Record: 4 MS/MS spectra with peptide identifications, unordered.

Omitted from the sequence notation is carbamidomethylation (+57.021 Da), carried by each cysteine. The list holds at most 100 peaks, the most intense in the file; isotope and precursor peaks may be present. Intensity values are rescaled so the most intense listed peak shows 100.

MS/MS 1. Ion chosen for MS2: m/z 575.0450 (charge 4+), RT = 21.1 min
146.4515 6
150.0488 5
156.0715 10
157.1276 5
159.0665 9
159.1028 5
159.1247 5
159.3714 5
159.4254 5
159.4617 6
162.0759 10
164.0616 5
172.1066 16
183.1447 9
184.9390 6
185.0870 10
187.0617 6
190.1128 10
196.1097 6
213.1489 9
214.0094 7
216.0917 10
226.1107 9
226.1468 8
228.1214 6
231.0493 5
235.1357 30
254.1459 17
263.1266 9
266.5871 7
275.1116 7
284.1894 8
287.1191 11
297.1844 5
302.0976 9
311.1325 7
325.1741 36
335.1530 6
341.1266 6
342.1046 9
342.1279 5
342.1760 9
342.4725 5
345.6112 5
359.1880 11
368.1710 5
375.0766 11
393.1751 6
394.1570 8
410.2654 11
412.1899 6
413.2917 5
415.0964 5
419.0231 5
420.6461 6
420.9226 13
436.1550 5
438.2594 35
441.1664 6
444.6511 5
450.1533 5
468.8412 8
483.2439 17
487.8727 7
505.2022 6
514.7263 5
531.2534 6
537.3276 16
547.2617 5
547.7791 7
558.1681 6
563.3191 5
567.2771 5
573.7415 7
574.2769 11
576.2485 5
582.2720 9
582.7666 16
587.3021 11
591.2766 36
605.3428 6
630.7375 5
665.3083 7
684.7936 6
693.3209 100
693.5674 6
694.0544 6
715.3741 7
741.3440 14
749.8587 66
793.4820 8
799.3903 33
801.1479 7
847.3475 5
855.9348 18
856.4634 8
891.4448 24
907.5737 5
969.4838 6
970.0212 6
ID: YVPGVALVLGFSEAHQRNPSR (secure)
Fragment ions: 235.1357 [a2+], 254.1459 [internal VPG], 263.1266 [b2+], 284.1894 [internal VAL], 325.1741 [internal PGVA], 342.1760 [b3-H2O+], 359.1880 [y3+], 438.2594 [internal PGVAL], 483.2439 [y8++], 537.3276 [internal PGVALV], 582.2720 [y10-H2O++], 582.7666 [y10-NH3++], 587.3021 [b6+], 591.2766 [y10++], 684.7936 [y12-NH3++], 693.3209 [y12++], 741.3440 [y13-NH3++], 749.8587 [y13++], 799.3903 [y14++], 855.9348 [y15++], 891.4448 [y16++], 969.4838 [y18++]

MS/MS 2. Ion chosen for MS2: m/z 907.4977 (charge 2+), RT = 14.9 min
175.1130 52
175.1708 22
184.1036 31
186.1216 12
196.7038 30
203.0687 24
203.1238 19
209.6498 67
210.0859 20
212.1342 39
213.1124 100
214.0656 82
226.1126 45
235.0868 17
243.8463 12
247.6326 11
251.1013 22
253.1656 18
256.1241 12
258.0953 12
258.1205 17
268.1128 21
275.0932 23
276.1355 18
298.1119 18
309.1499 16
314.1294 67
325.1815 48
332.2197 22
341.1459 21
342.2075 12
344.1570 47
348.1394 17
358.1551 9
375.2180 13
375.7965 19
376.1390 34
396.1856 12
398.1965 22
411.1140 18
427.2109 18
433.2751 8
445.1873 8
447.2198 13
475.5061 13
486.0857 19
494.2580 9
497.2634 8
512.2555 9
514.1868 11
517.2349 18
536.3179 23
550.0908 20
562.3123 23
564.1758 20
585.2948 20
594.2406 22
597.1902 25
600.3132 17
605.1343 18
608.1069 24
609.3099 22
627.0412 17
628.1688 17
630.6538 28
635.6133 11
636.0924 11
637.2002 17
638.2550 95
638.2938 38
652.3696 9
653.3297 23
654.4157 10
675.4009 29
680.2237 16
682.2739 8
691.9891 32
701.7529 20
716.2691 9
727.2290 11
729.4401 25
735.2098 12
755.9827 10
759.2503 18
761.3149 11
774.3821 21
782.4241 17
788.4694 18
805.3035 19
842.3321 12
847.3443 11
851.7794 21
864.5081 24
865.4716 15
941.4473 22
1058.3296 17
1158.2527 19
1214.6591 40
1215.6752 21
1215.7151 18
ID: KM(+15.99)PQVPTDLLLETGKK (probable)
Fragment ions: 212.1342 [b2-CH4SO+], 258.1205 [b2-H2O+], 276.1355 [b2+], 332.2197 [y3+], 433.2751 [y4+], 536.3179 [b5-CH4SO+], 562.3123 [y5+], 600.3132 [b5+], 675.4009 [y6+], 788.4694 [y7+], 1214.6591 [y11+], 1215.6752 [y11+ M+1]

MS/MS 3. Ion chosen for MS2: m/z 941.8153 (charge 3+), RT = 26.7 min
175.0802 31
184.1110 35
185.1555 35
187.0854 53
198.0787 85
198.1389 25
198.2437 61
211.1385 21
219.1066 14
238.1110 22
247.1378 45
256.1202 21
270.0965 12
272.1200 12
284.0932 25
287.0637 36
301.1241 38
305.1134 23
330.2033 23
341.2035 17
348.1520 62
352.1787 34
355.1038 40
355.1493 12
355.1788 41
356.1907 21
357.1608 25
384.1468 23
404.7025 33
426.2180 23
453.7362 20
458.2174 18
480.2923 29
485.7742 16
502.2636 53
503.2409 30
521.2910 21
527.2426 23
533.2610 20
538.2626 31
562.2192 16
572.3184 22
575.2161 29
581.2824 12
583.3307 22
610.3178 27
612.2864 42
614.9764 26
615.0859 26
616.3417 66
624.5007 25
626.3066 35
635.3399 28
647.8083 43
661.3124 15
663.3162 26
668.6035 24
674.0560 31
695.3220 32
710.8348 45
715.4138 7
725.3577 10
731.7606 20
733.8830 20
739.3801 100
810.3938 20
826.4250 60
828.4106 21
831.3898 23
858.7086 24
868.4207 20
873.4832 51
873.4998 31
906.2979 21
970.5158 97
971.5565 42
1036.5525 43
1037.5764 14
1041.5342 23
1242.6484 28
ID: IPASELQSPIWNVFAEAPSAVLENLK (probable)
Fragment ions: 211.1385 [b2+], 485.7742 [y9++], 521.2910 [y10++], 616.3417 [y5+], 715.4138 [y6+], 739.3801 [b7+], 826.4250 [b8+], 873.4998 [y8+], 970.5158 [y9+], 1036.5525 [b10+]

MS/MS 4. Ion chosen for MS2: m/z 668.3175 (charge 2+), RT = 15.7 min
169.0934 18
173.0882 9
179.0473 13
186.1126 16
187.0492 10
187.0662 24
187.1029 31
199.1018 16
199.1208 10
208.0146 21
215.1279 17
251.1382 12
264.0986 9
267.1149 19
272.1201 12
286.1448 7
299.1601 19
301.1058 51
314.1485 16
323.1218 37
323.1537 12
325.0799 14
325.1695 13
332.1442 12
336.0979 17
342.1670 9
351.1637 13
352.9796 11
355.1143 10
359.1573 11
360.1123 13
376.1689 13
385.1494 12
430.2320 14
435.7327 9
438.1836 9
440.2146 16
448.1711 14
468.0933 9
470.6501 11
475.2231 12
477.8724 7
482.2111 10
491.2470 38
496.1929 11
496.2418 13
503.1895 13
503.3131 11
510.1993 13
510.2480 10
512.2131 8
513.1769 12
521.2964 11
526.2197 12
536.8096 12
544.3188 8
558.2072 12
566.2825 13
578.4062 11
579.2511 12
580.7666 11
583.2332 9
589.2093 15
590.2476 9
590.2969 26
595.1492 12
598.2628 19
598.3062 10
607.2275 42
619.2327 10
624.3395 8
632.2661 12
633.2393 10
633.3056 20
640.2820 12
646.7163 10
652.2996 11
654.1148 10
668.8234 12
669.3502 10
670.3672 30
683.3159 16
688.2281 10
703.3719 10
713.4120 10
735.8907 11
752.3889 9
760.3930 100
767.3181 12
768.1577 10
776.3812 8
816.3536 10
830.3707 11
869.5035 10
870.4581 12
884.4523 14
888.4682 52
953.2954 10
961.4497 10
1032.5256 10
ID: ADNFQGLVSTQR (probable)
Fragment ions: 187.0662 [b2+], 286.1448 [y2-NH3+], 301.1058 [b3+], 435.7327 [y8-H2O++], 448.1711 [b4+], 491.2470 [y4+], 566.2825 [y10-H2O++], 633.2393 [b6+], 870.4581 [y8-H2O+], 888.4682 [y8+]

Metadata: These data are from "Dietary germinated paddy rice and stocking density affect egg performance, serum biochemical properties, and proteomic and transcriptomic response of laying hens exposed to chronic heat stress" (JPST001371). Taxonomy: Gallus gallus. The proteins underwent trypsin digestion.